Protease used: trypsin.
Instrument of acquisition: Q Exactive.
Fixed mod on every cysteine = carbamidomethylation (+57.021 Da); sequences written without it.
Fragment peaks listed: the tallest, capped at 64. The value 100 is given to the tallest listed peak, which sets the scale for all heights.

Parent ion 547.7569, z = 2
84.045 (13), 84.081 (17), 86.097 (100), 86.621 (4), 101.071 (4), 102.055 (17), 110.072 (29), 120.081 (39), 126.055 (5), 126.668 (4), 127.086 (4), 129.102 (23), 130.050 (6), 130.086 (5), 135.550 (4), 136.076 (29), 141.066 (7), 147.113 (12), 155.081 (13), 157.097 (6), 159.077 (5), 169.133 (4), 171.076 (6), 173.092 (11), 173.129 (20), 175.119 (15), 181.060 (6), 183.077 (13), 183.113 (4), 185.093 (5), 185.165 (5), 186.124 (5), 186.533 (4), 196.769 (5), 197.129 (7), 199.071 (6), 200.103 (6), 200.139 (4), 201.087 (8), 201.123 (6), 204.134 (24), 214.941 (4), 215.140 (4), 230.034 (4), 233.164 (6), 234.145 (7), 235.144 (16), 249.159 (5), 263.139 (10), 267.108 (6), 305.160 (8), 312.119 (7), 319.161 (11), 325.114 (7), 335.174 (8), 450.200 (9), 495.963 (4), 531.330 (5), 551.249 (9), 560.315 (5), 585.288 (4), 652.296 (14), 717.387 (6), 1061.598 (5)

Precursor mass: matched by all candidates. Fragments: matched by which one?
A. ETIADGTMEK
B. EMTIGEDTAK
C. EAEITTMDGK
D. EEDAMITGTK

C.

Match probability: 99%
Fragment annotation:
147.11	y1
204.13	y2
319.16	y3
450.20	y4
551.25	y5
652.30	y6
201.09	b2
129.10	y1-H2O
130.09	y1-NH3
186.12	y2-H2O
183.08	b2-H2O
312.12	b3-H2O
102.06	a1
173.09	a2
84.05	Imm-E-H2O
84.08	Imm-K-NH3
86.10	Imm-L/I